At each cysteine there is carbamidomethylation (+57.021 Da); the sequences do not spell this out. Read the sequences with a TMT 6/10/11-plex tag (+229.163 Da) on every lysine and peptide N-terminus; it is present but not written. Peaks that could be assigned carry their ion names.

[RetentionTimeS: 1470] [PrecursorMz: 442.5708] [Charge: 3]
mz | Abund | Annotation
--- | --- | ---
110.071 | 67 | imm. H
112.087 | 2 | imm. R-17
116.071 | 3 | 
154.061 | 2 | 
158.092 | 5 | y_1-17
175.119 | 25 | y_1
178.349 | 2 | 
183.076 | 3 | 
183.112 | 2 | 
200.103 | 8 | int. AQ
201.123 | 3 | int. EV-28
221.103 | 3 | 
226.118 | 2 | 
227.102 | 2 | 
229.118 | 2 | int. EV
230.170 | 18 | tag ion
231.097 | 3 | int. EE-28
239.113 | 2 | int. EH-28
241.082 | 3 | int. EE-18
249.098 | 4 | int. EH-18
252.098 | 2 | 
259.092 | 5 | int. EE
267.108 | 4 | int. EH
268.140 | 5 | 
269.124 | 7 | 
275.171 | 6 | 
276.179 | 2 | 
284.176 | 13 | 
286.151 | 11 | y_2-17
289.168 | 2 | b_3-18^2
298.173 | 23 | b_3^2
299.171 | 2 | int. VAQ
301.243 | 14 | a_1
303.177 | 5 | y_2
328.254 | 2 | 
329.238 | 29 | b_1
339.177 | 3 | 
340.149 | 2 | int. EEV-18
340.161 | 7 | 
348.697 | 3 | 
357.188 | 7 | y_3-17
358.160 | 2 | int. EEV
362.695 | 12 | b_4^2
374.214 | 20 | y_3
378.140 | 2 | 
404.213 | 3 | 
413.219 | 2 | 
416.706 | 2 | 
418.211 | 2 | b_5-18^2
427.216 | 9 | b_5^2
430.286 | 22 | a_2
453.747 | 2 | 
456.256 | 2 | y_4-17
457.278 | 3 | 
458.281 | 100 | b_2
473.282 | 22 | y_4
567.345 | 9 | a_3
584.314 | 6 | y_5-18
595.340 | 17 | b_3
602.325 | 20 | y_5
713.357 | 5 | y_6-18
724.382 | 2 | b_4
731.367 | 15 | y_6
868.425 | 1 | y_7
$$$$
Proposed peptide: VEHEEVAQR (0.99)
Modifications: only the fixed ones
Precursor error: -2.4 ppm
Explained intensity: 86%
Protein match: Transmembrane and coiled-coil domain-containing protein 3 (TMCO3, Q6UWJ1)
Protein's organism: Homo sapiens
Neutral mass: 1324.691 Da
Stretches of unproven order: none

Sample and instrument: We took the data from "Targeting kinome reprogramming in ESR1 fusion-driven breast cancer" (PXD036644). Species in the dataset: Homo sapiens and Mus musculus. Proteolysis: trypsin. Spectra were recorded on LTQ Orbitrap using HCD fragmentation.